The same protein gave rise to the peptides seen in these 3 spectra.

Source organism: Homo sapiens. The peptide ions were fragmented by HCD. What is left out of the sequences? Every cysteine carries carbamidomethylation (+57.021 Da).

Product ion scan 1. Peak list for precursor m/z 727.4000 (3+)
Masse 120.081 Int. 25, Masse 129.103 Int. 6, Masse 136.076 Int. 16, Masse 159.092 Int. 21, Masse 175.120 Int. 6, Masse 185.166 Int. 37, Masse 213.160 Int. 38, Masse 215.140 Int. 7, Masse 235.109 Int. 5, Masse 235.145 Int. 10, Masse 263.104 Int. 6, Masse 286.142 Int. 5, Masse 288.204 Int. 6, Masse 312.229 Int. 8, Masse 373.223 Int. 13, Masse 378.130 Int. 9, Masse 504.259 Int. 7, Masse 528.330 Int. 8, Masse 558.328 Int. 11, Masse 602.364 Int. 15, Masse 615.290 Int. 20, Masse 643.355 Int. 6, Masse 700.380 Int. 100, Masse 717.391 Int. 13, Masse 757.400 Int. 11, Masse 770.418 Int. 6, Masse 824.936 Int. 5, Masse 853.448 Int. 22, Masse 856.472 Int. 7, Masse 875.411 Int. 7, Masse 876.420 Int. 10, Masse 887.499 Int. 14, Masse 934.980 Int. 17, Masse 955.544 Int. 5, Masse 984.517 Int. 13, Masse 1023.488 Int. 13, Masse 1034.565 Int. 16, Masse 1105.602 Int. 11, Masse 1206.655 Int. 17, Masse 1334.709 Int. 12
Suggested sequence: LVVYGSQVQTAFGLDTKPTR - 0.99
Marked peaks:
Masse 120.081 Int. 25 <imm F>, Masse 129.103 Int. 6 <n/a>, Masse 136.076 Int. 16 <imm Y>, Masse 159.092 Int. 21 <n/a>, Masse 175.120 Int. 6 <y1>, Masse 185.166 Int. 37 <a2>, Masse 213.160 Int. 38 <b2>, Masse 215.140 Int. 7 <n/a>, Masse 235.109 Int. 5 <n/a>, Masse 235.145 Int. 10 <n/a>, Masse 263.104 Int. 6 <n/a>, Masse 286.142 Int. 5 <internal GLD>, Masse 288.204 Int. 6 <n/a>, Masse 312.229 Int. 8 <b3>, Masse 373.223 Int. 13 <y3>, Masse 378.130 Int. 9 <n/a>, Masse 504.259 Int. 7 <n/a>, Masse 528.330 Int. 8 <n/a>, Masse 558.328 Int. 11 <n/a>, Masse 602.364 Int. 15 <y5>, Masse 615.290 Int. 20 <n/a>, Masse 643.355 Int. 6 <n/a>, Masse 700.380 Int. 100 <n/a>, Masse 717.391 Int. 13 <y6>, Masse 757.400 Int. 11 <n/a>, Masse 770.418 Int. 6 <n/a>, Masse 824.936 Int. 5 <y15^2>, Masse 853.448 Int. 22 <y16^2>, Masse 856.472 Int. 7 <n/a>, Masse 875.411 Int. 7 <n/a>, Masse 876.420 Int. 10 <n/a>, Masse 887.499 Int. 14 <y8>, Masse 934.980 Int. 17 <y17^2>, Masse 955.544 Int. 5 <n/a>, Masse 984.517 Int. 13 <y18^2>, Masse 1023.488 Int. 13 <n/a>, Masse 1034.565 Int. 16 <y9>, Masse 1105.602 Int. 11 <y10>, Masse 1206.655 Int. 17 <y11>, Masse 1334.709 Int. 12 <y12>

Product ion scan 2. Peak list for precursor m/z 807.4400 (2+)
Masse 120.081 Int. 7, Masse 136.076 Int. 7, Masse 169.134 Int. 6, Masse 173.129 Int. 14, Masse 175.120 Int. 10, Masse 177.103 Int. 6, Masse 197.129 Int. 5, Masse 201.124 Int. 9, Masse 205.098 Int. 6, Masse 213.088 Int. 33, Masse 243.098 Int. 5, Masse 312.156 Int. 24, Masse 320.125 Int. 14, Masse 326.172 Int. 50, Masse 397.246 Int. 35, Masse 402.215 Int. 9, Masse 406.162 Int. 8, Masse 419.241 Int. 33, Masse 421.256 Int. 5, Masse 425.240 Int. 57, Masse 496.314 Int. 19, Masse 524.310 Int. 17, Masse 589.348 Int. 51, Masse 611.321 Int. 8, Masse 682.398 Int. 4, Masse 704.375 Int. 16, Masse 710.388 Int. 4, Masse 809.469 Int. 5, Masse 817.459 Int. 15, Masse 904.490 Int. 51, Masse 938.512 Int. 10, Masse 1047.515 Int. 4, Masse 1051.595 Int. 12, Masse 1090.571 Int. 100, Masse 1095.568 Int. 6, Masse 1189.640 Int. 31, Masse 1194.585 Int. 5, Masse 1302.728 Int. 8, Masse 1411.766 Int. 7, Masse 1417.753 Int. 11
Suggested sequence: VPDLVWSLDGIPFR - 0.99
Marked peaks:
Masse 120.081 Int. 7 <imm F>, Masse 136.076 Int. 7 <n/a>, Masse 169.134 Int. 6 <a2>, Masse 173.129 Int. 14 <internal SL-CO>, Masse 175.120 Int. 10 <y1>, Masse 177.103 Int. 6 <n/a>, Masse 197.129 Int. 5 <b2>, Masse 201.124 Int. 9 <internal SL>, Masse 205.098 Int. 6 <n/a>, Masse 213.088 Int. 33 <internal PD>, Masse 243.098 Int. 5 <n/a>, Masse 312.156 Int. 24 <b3>, Masse 320.125 Int. 14 <n/a>, Masse 326.172 Int. 50 <internal PDL>, Masse 397.246 Int. 35 <a4>, Masse 402.215 Int. 9 <y3-NH3>, Masse 406.162 Int. 8 <n/a>, Masse 419.241 Int. 33 <y3>, Masse 421.256 Int. 5 <n/a>, Masse 425.240 Int. 57 <b4>, Masse 496.314 Int. 19 <a5>, Masse 524.310 Int. 17 <b5>, Masse 589.348 Int. 51 <y5>, Masse 611.321 Int. 8 <internal PDLVW>, Masse 682.398 Int. 4 <a6>, Masse 704.375 Int. 16 <y6>, Masse 710.388 Int. 4 <b6>, Masse 809.469 Int. 5 <n/a>, Masse 817.459 Int. 15 <y7>, Masse 904.490 Int. 51 <y8>, Masse 938.512 Int. 10 <n/a>, Masse 1047.515 Int. 4 <n/a>, Masse 1051.595 Int. 12 <n/a>, Masse 1090.571 Int. 100 <y9>, Masse 1095.568 Int. 6 <n/a>, Masse 1189.640 Int. 31 <y10>, Masse 1194.585 Int. 5 <n/a>, Masse 1302.728 Int. 8 <y11>, Masse 1411.766 Int. 7 <n/a>, Masse 1417.753 Int. 11 <y12>

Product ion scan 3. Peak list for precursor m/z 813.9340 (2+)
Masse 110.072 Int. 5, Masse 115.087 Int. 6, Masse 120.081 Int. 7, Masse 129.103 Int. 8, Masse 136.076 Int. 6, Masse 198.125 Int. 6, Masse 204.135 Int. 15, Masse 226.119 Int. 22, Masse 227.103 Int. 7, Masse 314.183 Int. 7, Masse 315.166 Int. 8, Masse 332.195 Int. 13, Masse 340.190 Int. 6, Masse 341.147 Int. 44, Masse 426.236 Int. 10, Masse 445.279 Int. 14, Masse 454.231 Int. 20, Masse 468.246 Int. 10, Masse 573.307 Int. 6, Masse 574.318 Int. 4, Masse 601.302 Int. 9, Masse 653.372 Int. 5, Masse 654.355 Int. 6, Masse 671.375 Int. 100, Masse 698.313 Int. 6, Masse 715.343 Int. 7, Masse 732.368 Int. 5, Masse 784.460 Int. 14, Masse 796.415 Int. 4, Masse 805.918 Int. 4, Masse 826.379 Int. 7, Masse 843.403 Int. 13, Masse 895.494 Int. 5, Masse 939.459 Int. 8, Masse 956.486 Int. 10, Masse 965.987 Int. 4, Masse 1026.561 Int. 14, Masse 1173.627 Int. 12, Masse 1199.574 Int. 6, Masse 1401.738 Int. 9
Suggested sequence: PQDLFNQIPELQGK - 0.99
Marked peaks:
Masse 110.072 Int. 5 <n/a>, Masse 115.087 Int. 6 <n/a>, Masse 120.081 Int. 7 <imm F>, Masse 129.103 Int. 8 <y1-H2O>, Masse 136.076 Int. 6 <n/a>, Masse 198.125 Int. 6 <a2>, Masse 204.135 Int. 15 <y2>, Masse 226.119 Int. 22 <b2>, Masse 227.103 Int. 7 <internal PE>, Masse 314.183 Int. 7 <y3-H2O>, Masse 315.166 Int. 8 <y3-NH3>, Masse 332.195 Int. 13 <y3>, Masse 340.190 Int. 6 <internal IPE>, Masse 341.147 Int. 44 <b3>, Masse 426.236 Int. 10 <a4>, Masse 445.279 Int. 14 <y4>, Masse 454.231 Int. 20 <b4>, Masse 468.246 Int. 10 <internal QIPE>, Masse 573.307 Int. 6 <a5>, Masse 574.318 Int. 4 <y5>, Masse 601.302 Int. 9 <b5>, Masse 653.372 Int. 5 <n/a>, Masse 654.355 Int. 6 <n/a>, Masse 671.375 Int. 100 <y6>, Masse 698.313 Int. 6 <b6-NH3>, Masse 715.343 Int. 7 <b6>, Masse 732.368 Int. 5 <n/a>, Masse 784.460 Int. 14 <y7>, Masse 796.415 Int. 4 <n/a>, Masse 805.918 Int. 4 <n/a>, Masse 826.379 Int. 7 <b7-NH3>, Masse 843.403 Int. 13 <b7>, Masse 895.494 Int. 5 <y8-NH3>, Masse 939.459 Int. 8 <b8-NH3>, Masse 956.486 Int. 10 <b8>, Masse 965.987 Int. 4 <n/a>, Masse 1026.561 Int. 14 <y9>, Masse 1173.627 Int. 12 <y10>, Masse 1199.574 Int. 6 <n/a>, Masse 1401.738 Int. 9 <y12>

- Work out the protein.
  von Willebrand factor A domain-containing protein 2 (VWA2, Q5GFL6).

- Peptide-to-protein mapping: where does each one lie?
  VPDLVWSLDGIPFR (403-416), PQDLFNQIPELQGK (503-516), LVVYGSQVQTAFGLDTKPTR (572-591).

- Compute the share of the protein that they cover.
  Coverage: 48 of 755 residues, 6%.